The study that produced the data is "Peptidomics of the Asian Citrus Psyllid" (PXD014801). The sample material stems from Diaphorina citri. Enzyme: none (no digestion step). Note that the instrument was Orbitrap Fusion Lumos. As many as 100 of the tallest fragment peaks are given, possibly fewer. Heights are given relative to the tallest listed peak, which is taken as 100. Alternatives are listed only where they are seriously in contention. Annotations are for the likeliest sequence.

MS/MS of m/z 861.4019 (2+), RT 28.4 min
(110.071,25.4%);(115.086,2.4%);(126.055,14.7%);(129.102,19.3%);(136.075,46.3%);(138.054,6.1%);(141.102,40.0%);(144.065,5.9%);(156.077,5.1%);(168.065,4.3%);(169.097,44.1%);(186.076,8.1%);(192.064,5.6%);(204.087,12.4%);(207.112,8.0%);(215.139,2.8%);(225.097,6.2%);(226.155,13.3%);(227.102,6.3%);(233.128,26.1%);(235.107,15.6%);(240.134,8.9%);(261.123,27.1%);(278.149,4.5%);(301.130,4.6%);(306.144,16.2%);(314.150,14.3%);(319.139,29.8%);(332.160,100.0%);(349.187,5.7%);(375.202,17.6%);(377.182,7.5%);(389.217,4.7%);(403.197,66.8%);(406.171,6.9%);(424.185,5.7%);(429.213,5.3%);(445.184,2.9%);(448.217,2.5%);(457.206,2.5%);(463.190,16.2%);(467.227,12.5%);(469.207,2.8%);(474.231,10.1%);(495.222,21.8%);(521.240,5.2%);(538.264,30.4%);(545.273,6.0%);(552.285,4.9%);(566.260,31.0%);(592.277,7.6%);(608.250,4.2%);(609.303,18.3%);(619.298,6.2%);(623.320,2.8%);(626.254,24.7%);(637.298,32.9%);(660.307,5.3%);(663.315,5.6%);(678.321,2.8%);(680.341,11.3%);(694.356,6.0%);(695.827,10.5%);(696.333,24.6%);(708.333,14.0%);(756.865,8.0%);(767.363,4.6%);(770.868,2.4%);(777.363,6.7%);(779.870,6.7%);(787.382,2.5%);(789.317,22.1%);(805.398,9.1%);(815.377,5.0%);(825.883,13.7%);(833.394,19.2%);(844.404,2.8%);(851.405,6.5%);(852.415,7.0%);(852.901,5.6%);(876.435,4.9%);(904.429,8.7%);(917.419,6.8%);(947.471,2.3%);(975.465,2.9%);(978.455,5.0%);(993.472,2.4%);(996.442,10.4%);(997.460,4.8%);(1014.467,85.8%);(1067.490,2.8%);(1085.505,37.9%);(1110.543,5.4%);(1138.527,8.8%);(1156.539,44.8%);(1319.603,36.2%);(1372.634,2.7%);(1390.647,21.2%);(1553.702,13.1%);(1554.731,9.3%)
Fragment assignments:
b3	332.160
y8	1014.467
b4	403.197
immonium Y	136.075
y10	1156.539
b2	169.097
a2	141.102
y9	1085.505
y11	1319.603
b6	637.298
b5	566.260
a5	538.264
y2	319.139
PY internal	261.123
PY-28 internal	233.128
immonium H	110.071
y5	626.254
PKYYGS internal	696.333
y6	789.317
PYAY internal	495.222
y12	1390.647
a6	609.303
a4	375.202
y4	463.190
AYA internal	306.144
YA internal	235.107
b3-18	314.150
b7	708.333
y14^2+	825.883
PK internal	226.155
y13	1553.702
a7	680.341
y12^2+	695.827
AAP internal	240.134
y10-18	1138.527
YA-28 internal	207.112
AYAA internal	377.182
y3	406.171
y7	917.419
y13^2+	777.363
SH internal	225.097
y11^2+	660.307
PKYY internal	552.285
PKY internal	389.217
y2-18	301.130
y5-18	608.250
y4-18	445.184
y9-18	1067.490
YAYA internal	469.207
y12-18	1372.634
b8-18	787.382
b14^2+	770.868
Likeliest peptide: APYAYAAPKYYGSHY [99%]
Modifications: none
Mass error: +0.4 ppm
Bonds covered: 14 of 14